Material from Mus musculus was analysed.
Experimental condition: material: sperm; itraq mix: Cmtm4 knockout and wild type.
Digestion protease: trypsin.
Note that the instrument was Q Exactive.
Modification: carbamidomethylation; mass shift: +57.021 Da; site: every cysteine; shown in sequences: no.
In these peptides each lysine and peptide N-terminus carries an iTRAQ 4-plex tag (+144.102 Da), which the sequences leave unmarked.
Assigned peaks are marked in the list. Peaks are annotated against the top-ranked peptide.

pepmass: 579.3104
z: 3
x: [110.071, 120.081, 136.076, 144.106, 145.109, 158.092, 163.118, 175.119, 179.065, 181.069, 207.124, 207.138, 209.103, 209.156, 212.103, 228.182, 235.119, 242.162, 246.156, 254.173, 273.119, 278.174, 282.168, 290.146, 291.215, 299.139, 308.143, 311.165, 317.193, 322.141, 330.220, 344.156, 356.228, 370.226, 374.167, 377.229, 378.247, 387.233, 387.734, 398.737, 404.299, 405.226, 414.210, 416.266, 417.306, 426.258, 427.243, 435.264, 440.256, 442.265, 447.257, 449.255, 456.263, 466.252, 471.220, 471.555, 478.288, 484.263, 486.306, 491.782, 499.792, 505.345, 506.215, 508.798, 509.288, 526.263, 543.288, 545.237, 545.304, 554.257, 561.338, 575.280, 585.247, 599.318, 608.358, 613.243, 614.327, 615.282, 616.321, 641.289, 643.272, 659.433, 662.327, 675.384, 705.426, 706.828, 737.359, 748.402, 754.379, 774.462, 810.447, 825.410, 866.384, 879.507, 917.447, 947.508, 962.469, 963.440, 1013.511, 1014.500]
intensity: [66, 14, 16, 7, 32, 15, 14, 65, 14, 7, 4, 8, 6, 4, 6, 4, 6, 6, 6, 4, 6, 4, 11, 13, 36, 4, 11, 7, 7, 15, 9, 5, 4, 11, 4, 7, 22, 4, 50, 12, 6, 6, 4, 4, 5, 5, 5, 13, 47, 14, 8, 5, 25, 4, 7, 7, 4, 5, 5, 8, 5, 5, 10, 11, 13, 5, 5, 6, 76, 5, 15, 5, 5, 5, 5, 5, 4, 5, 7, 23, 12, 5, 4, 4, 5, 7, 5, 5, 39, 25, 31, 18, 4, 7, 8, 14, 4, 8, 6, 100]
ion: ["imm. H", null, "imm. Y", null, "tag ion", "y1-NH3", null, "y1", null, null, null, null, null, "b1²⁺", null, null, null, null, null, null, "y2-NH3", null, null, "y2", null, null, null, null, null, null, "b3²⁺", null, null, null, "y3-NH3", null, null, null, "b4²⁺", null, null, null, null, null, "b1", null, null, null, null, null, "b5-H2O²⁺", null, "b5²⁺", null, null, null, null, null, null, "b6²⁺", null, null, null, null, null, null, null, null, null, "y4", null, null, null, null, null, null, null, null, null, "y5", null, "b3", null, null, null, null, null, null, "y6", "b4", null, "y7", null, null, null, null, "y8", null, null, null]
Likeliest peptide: KIEDHAISYTN[Deamidated]R
ID confidence: 0.99
Modifications: deamidation on N11
Error: -2.9 ppm
Bonds covered: 9 of 11
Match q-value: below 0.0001
Source protein: CUB and zona pellucida-like domain-containing protein 1 (Cuzd1, P70412)
Measured neutral mass: 1734.909 Da